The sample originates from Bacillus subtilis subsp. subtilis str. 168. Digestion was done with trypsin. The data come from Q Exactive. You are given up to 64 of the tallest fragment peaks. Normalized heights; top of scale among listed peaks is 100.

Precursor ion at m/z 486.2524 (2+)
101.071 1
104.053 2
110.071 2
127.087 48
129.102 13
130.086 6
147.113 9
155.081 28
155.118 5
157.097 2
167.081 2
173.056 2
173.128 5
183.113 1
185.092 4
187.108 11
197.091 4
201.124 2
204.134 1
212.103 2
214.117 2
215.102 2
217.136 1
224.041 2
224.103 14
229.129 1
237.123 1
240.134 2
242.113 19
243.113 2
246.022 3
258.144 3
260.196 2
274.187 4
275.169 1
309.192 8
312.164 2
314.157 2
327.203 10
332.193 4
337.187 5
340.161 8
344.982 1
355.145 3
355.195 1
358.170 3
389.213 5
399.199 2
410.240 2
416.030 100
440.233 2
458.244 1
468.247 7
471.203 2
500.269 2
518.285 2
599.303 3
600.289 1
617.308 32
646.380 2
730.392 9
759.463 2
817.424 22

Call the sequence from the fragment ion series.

The neutral mass of the precursor (m/z 486.2524, 2+) is 970.490 Da.

y-ion ladder, read starting at the C-terminus, from H2O plus a proton (19.018):
y1 147.113: +128.095 = K
y2 275.169: +128.056 = Q
y3 332.193: +57.024 = G
y4 389.213: +57.020 = G
y6 617.308: +228.095 = a gap that could be D + L/I, or E + V, or M + P, or N + N
y7 730.392: +113.084 = L/I
y8 817.424: +87.032 = S
From the last y ion up to MH+: 154.07 = a gap that could be G + P

b series read N-terminus first; origin at a proton (1.007):
b2 155.081: +154.074 = a gap that could be G + P
b3 242.113: +87.032 = S
b4 355.195: +113.082 = L/I

Combined: [gap 154.074]SL[gap 228.095]GGQK. These steps give only the mass of each gap. Mass does not tell L from I, so L stands for either.

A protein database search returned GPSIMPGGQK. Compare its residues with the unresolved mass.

154.074 = GP (calculated 154.074)
228.095 = MP (calculated 228.093)
Its calculated mass is 970.491 Da, and the precursor gives 970.490.

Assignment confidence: 99%
Matched peaks:
* 127.087 = a2
* 617.308 = y6
* 155.081 = b2
* 817.424 = y8
* 242.113 = b3
* 224.103 = b3-H2O
* 129.102 = y1-H2O
* 327.203 = a4
* 730.392 = y7
* 147.113 = y1
* 340.161 = internal PGGQ
* 130.086 = y1-NH3
* 173.128 = internal SI-CO
* 389.213 = y4
* 337.187 = b4-H2O
* 185.092 = internal PS
* 332.193 = y3
* 258.144 = y2-NH3
* 104.053 = imm(M)
* 201.124 = internal SI
* 157.097 = internal PS-CO
* 212.103 = internal PGG
* 167.081 = internal PS-H2O
* 214.117 = a3
* 275.169 = y2
* 355.195 = b4
* 101.071 = imm(Q)
* 183.113 = internal SI-H2O